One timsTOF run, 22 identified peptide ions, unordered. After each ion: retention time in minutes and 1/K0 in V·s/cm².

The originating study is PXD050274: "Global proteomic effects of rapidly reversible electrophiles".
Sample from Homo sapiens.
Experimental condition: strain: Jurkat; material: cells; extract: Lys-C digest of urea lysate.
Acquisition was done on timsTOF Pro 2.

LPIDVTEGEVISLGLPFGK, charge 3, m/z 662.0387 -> 1/K0 0.930, RT 50.0 min
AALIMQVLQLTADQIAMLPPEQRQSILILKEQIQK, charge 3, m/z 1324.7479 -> 1/K0 1.251, RT 56.1 min
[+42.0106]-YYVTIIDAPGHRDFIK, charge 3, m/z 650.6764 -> 1/K0 0.874, RT 39.6 min
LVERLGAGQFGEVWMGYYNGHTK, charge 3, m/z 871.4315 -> 1/K0 1.073, RT 37.5 min
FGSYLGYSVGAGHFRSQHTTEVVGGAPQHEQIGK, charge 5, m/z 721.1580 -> 1/K0 0.950, RT 28.1 min
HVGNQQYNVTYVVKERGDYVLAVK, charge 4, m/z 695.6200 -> 1/K0 0.944, RT 30.9 min
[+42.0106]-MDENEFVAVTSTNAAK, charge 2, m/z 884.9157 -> 1/K0 1.061, RT 27.8 min
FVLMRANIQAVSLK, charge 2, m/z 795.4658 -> 1/K0 1.099, RT 35.6 min
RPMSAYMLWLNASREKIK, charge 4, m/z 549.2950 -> 1/K0 0.778, RT 34.0 min
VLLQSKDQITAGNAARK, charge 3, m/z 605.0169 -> 1/K0 0.866, RT 20.9 min
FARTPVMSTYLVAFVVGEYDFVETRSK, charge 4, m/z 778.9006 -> 1/K0 1.001, RT 52.5 min
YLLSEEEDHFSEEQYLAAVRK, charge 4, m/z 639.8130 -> 1/K0 0.890, RT 34.6 min
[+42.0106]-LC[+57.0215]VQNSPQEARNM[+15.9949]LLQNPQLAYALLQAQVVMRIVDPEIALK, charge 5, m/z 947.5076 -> 1/K0 1.100, RT 53.8 min
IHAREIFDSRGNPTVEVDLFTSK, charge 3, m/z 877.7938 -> 1/K0 1.026, RT 34.5 min
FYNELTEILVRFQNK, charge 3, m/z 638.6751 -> 1/K0 0.883, RT 46.5 min
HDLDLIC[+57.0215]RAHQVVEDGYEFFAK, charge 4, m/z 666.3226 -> 1/K0 0.869, RT 45.2 min
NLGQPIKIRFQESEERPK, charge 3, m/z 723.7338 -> 1/K0 0.920, RT 25.8 min
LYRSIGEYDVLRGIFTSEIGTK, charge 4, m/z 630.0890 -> 1/K0 0.861, RT 42.3 min
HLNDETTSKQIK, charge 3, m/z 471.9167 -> 1/K0 0.748, RT 13.6 min
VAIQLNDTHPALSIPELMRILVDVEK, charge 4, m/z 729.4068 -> 1/K0 0.988, RT 52.6 min
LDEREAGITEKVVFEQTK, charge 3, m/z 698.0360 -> 1/K0 0.954, RT 29.5 min
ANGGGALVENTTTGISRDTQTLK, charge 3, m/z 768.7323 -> 1/K0 0.984, RT 28.8 min